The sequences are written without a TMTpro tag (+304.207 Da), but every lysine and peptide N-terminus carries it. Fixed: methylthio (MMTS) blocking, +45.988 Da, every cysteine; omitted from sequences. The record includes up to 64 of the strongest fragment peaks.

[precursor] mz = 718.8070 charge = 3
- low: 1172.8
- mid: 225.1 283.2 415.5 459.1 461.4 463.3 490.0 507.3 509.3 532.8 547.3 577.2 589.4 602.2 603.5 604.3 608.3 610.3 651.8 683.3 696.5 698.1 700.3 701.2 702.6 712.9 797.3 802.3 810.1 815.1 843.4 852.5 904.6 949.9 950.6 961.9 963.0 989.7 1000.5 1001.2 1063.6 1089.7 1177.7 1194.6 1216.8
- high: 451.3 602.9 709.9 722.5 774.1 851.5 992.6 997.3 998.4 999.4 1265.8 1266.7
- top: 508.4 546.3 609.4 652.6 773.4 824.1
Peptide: KLAGILVELTGK (99%)
Mods: only the fixed ones
Molecular formula: C81[13C]21H179N17[15N]6O25
Monoisotopic mass: 2153.3969 Da
Mass error: +1.0 ppm
Share of listed intensity explained: 58%
Bond coverage: 10 of 11
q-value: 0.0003
Protein match: Bifunctional ligase/repressor BirA (birA, P06709)
Location: 183-194
Measured neutral mass: 2153.399 Da
Fragment assignments: y1 451.3 | b3 2+ 461.4 | b4 2+ 490.0 | y2 508.4 | y2 isotope 509.3 | b5 2+ 546.3 | y8 2+ 589.4 | b6 2+ 602.9 | y3 609.4 | y3 isotope 610.3 | b7 2+ 652.6 | y11 2+ 709.9 | p-H2O 3+ 712.9 | y4 722.5 | b9 2+ 773.4 | b10-H2O 2+ 815.1 | b10 2+ 824.1 | y5 851.5 | b3-NH3 904.6 | y6 950.6 | y7 1063.6 | y9-NH3 1216.8

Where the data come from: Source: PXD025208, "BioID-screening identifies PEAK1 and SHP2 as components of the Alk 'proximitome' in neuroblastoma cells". Sampled organism(s): Homo sapiens. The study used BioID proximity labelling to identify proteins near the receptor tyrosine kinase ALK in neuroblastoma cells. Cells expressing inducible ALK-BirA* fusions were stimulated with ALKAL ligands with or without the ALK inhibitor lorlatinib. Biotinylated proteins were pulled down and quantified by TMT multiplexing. Sample details: strain: neuroblastoma cell line expressing inducible ALK-BirA*; material: cells; extract: streptavidin pull-down of biotinylated proteins. Digestion protease: trypsin. Which instrument and fragmentation? Orbitrap Fusion Lumos and CID. Fragment m/z values are accurate only to about 0.5.